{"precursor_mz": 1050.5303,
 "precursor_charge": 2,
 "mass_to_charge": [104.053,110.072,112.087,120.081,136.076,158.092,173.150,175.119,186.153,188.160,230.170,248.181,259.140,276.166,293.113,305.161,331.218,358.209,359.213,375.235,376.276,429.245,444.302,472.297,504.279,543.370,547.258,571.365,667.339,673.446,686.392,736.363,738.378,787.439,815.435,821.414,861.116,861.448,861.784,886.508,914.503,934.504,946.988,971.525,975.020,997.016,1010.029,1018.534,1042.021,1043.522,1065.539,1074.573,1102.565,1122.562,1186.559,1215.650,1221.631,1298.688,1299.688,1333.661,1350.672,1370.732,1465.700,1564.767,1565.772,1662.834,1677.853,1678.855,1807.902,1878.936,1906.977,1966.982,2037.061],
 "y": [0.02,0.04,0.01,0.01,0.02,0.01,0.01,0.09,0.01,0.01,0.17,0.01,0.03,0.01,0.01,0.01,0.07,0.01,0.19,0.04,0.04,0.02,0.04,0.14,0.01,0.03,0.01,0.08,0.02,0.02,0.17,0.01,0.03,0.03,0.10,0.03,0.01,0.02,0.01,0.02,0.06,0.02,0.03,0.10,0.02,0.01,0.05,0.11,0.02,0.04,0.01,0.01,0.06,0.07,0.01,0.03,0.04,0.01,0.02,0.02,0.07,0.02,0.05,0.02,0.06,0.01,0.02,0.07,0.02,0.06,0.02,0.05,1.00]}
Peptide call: [+229.1629]-ELVDEVGMLM[+15.9949]AYEVTR
ID confidence: confident
PTMs: a TMT 6/10/11-plex tag on the N-terminus and oxidation on M10 | Molecular formula: C88[13C]4H151N20[15N]O30S2 | Monoisotopic mass: 2099.0482 Da | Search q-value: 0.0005 | Protein's organism: Staphylococcus aureus | Neutral mass: 2099.046 Da
Annotated peaks:
mz,ion
359.213,b(1)
230.170,cleaved tag
686.392,b(4)
472.297,b(2)
1018.534,precursor-CH4SO++
815.435,b(5)
971.525,b(7)
175.119,y(1)
571.365,b(3)
1350.672,y(12)-CH4SO
331.218,a(1)
1122.562,y(10)-CH4SO
914.503,b(6)
1102.565,b(8)
1465.700,y(13)-CH4SO
1221.631,y(11)-CH4SO
375.235,y(3)
444.302,a(2)
1215.650,b(9)
738.378,y(6)
259.140,y(2)-NH3
821.414,y(7)-CH4SO
787.439,a(5)
543.370,a(3)
1564.767,y(14)-CH4SO
136.076,immonium Y
1677.853,y(15)-CH4SO
104.053,immonium M
1299.688,b(10)-CH4SO M+1
1042.021,precursor-NH3++
667.339,y(5)
934.504,y(8)-CH4SO
886.508,a(6)
1298.688,b(10)-CH4SO
276.166,y(2)
1065.539,y(9)-CH4SO
504.279,y(4)
358.209,y(3)-NH3
112.087,immonium R-NH3
158.092,y(1)-NH3
1074.573,a(8)
1186.559,y(10)

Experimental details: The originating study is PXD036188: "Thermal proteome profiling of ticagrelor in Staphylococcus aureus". Organism of origin: Staphylococcus aureus. The sample: tmt mix: ticagrelor doses and temperatures (2D thermal proteome profiling). Proteolysis was carried out with trypsin. Data were collected on Q Exactive.